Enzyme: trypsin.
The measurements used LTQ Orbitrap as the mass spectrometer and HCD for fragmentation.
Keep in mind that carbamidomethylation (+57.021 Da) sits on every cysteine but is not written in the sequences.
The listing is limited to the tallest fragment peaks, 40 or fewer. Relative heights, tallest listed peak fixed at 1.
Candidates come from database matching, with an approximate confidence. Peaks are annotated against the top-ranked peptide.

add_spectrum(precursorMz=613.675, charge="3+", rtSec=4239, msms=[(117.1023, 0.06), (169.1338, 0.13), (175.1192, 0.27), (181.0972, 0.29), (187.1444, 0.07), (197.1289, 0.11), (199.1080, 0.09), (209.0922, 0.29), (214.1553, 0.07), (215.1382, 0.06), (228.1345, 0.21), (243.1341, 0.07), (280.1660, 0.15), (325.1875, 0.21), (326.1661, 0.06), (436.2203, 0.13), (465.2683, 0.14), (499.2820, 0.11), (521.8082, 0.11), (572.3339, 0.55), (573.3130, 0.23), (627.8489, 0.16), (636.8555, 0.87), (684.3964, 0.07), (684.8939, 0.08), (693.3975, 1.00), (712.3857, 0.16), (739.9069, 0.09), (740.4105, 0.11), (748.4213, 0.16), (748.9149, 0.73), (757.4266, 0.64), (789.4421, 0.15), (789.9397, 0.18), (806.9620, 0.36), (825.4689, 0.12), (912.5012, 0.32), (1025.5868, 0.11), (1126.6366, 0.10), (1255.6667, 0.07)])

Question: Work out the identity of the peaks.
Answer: y1 +R (175.12), y5 (573.31), y8 2+ +SIR (465.27), y9 2+ +L (521.81), y10 2+ +T (572.33), y11 2+ +E (636.86), y12 2+ +L (693.40), y13 2+ +Q (757.43), y14 2+ +V (806.96), y6-NH3 (712.39), y7-NH3 (825.47), y8-NH3 (912.50), y9-NH3 (1025.59), y10-NH3 (1126.64), y11-NH3 (1255.67), y11-H2O 2+ (627.85), y12-H2O 2+ (684.40), y13-H2O 2+ (748.42), y13-NH3 2+ (748.91), b2-H2O (209.09), b4-H2O (436.22), a2 (199.11), internal PV-CO (169.13), internal TL-CO (187.14), internal PV (197.13), internal TL (215.14), internal VQ (228.13), internal LE (243.13), internal PVQ (325.19), y12-H2O 2+ iso1 (684.89)

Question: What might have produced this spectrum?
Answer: EPVQLETLSIRGNNIR (very high, 99%)

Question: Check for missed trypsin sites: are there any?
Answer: The count is 1, after R11.

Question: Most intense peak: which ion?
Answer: The peak at m/z 693.3975 belongs to y12 2+, i.e. the last 12 residues (LETLSIRGNNIR), charge 2+.

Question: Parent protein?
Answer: Small nuclear ribonucleoprotein Sm D1 (Snrpd1, P62315), residues 51 to 66.

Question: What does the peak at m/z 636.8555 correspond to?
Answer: mz=636.8555; ion=y11 2+; description=the last 11 residues (ETLSIRGNNIR), charge 2+